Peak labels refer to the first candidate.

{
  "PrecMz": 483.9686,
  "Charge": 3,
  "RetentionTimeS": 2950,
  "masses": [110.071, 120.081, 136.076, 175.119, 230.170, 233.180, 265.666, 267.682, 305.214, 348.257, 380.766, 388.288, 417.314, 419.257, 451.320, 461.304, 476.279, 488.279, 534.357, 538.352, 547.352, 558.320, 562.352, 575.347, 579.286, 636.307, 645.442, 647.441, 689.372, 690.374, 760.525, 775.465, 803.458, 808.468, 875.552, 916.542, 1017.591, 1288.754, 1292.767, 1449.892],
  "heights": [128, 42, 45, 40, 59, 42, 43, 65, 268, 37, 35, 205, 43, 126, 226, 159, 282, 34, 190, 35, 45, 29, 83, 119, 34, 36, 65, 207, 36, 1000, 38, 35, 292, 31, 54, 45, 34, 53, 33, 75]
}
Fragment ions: y1 (451.320) | y4 (760.525) | y4++ (380.766) | y5 (875.552) | b1 (419.257) | b2 (476.279) | b3 (575.347) | b4 (690.374) | b3-NH3 (558.320) | a3 (547.352) | precursor (1449.892) | tag ion (305.214)
Top hit: (tmtpro)-NGVDVLPK(tmtpro) (prob. 65%); alternatively (tmtpro)-NGVDLVPK(tmtpro) (prob. 30%)

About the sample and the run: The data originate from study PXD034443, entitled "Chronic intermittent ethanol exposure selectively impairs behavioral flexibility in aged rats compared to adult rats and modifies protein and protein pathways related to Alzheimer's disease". Species sampled: Rattus norvegicus. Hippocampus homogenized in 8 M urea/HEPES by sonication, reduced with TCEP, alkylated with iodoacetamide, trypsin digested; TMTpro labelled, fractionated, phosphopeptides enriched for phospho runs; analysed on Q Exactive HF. Sample conditions: material: hippocampus; time: aged (70 weeks old at start); tmt mix: ethanol gavage and water gavage rats; fraction: 14. Enzyme: trypsin. The data come from Q Exactive HF.